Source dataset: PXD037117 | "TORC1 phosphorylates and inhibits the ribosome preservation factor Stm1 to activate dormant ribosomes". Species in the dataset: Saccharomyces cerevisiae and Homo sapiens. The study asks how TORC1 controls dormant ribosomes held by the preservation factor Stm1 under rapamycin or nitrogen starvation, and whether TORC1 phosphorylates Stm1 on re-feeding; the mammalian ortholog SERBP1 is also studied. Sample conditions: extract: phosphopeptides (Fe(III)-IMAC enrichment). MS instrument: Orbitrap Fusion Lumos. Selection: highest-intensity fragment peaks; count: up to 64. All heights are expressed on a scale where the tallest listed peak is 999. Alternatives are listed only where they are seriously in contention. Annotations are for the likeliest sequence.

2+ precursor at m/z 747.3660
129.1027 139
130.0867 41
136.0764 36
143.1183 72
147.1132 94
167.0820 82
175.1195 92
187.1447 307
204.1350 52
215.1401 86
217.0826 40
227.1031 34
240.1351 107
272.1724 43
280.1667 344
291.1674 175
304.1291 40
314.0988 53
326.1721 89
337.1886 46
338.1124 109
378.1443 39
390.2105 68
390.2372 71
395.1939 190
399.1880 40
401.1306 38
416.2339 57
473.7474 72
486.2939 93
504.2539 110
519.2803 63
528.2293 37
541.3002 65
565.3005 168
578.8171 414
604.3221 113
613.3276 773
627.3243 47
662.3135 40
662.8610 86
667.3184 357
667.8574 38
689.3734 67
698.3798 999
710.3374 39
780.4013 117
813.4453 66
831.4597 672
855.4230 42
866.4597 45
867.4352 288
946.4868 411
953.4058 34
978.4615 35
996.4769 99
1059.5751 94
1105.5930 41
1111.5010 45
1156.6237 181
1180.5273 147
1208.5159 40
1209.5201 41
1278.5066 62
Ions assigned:
129.1027	y1-H2O
130.0867	y1-NH3
143.1183	a2
147.1132	y1
204.1350	y2
240.1351	b3-H3PO4
291.1674	y3
326.1721	int PLD
337.1886	b4-H3PO4
338.1124	b3
378.1443	int S(+79.97)PL
390.2372	y4
416.2339	y8++
473.7474	y9++
519.2803	y5
541.3002	int PSKEV
565.3005	b6-H3PO4
578.8171	y11++
613.3276	y12-H3PO4++
662.3135	y12++
662.8610	y13-H3PO4++
698.3798	prec-H3PO4++
813.4453	y8-H2O
831.4597	y8
946.4868	y9
1059.5751	y10
1105.5930	b11-H3PO4
1156.6237	y11
Rank 1: AVS(+79.97)PLDPSKEVSGK
Probability: 99%
Chemical formula: C61H105N16O25P | Calculated mass: 1492.7174 Da | Bond coverage: 10 of 13 | Precursor neutral mass: 1492.717 Da